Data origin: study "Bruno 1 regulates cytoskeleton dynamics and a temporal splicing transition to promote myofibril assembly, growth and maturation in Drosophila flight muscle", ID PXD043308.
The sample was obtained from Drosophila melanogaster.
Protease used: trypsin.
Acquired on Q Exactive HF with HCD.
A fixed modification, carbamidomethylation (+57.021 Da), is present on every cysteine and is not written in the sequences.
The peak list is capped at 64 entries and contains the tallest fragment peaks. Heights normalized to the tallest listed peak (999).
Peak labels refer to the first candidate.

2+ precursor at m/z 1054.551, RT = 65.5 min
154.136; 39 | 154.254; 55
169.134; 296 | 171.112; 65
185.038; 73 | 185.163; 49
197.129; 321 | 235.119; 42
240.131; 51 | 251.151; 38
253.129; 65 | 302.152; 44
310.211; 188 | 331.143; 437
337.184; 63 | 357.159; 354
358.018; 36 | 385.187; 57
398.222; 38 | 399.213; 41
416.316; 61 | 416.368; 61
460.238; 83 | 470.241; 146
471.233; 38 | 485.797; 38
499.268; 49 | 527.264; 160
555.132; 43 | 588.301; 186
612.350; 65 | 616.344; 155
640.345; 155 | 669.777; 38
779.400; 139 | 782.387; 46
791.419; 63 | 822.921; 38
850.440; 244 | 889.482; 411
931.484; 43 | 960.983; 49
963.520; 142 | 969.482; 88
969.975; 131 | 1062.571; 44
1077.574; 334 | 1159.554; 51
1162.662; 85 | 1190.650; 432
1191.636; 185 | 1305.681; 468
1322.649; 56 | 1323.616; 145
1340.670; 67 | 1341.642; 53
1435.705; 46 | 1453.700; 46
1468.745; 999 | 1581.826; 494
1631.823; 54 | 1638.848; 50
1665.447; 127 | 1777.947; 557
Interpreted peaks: 460.238 is y4, 616.344 is y5 +R, 779.400 is y6 +Y, 850.440 is y7 +A, 963.520 is y8 +L, 1077.574 is y9 +N, 1190.650 is y10 +I, 1305.681 is y11 +D, 1468.745 is y12 +Y, 1581.826 is y13 +I, 791.419 is y13++, 1777.947 is y15 +PV, 889.482 is y15++, 969.482 is y16++ +C, 171.112 is b2 +GL, 331.143 is b3 +C, 527.264 is b5 +PV, 640.345 is b6 +I, 960.983 is y16-NH3++, 1631.823 is b14-NH3, 499.268 is a5, 612.350 is a6, 169.134 is PV-CO internal, 197.129 is PV internal, 310.211 is PVI internal, 357.159 is CPV internal, 470.241 is LCPV internal, 588.301 is PVIYD internal, 969.975 is y16++ 13C
Ranked matches: {"GLCPVIYDINLAYRPTDK": "99%"}
Elemental formula: C95H150N24O28S | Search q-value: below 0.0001 | Protein's organism: Drosophila melanogaster